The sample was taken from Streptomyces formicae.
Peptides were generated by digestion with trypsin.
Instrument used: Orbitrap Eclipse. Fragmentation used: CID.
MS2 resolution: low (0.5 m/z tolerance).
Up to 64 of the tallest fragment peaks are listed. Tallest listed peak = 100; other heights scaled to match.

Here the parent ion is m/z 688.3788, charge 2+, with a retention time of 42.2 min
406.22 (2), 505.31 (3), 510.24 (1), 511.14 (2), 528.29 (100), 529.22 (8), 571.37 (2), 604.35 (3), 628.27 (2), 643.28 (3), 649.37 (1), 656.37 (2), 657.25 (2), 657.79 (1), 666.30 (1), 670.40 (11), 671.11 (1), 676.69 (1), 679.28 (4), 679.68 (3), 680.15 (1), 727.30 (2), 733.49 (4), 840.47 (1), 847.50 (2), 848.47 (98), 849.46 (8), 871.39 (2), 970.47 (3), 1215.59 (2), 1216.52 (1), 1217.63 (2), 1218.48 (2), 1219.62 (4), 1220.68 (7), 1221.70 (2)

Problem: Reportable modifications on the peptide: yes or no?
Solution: Yes (a TMTpro tag on the N-terminus).

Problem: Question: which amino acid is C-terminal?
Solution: Arginine, written R.

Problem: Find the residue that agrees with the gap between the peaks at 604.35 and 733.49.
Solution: The residue matching the gap of 129.14 is glutamate (E), residue mass 129.04.

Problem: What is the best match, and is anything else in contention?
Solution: [+304.2071]-TVVEDPQGAR (confidence 99%)

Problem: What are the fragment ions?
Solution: {"b2": 505.31, "y5": 528.29, "y5 isotope": 529.22, "b3": 604.35, "y6": 643.28, "p-H2O 2+": 679.28, "b4": 733.49, "b5": 848.47, "b5 isotope": 849.46, "y9": 970.47}

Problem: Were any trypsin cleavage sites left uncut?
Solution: Count: 0.

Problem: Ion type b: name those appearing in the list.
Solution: b2, b3, b4 and b5.

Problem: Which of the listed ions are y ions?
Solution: y5, y6 and y9.